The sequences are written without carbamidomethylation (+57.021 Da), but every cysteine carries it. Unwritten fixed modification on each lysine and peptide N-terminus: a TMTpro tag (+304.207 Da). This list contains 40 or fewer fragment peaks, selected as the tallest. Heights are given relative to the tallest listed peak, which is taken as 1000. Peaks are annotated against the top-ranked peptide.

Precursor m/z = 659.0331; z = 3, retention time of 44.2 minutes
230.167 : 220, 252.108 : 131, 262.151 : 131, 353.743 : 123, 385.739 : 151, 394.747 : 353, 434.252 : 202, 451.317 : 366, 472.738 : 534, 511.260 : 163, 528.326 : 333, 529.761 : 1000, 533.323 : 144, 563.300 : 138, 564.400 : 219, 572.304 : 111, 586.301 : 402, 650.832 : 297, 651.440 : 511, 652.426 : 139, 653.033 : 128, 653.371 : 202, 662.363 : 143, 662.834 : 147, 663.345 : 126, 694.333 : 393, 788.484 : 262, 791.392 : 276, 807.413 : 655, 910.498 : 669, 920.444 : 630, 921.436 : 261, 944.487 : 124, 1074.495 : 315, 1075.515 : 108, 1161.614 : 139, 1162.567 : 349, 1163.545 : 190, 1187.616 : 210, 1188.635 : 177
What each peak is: 451.32 y1 +K, 564.40 y2 +L, 651.44 y3 +S, 788.48 y4 +H, 394.75 y4++, 528.33 y7++ +PGI, 434.25 b1 +E, 533.32 b2 +V, 662.36 b3 +E, 791.39 b4 +E, 920.44 b5 +E, 1187.62 b8 +PGI, 662.83 b9++ +H, 385.74 y4-H2O++, 653.03 parent-H2O+++, 653.37 parent-H2O+++ M+1
Proposed peptides: {"EVEEEPGIHSLK": 0.99}
Mods: only the fixed ones
Elemental formula: C75[13C]14H145N17[15N]4O28
Theoretical neutral mass: 1974.0919 Da
Backbone bonds with an ion: 9 of 11
Species: Homo sapiens
Residues the ladder does not order: P6-I8

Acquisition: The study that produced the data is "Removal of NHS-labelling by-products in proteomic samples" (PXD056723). Species listed for the study: Homo sapiens and Bos taurus. Sample details: strain: Expi293; material: cell line tryptic peptides; treatment: Tris quench. Protein cleavage by trypsin. Fragment spectra were generated by HCD and measured on Orbitrap Ascend.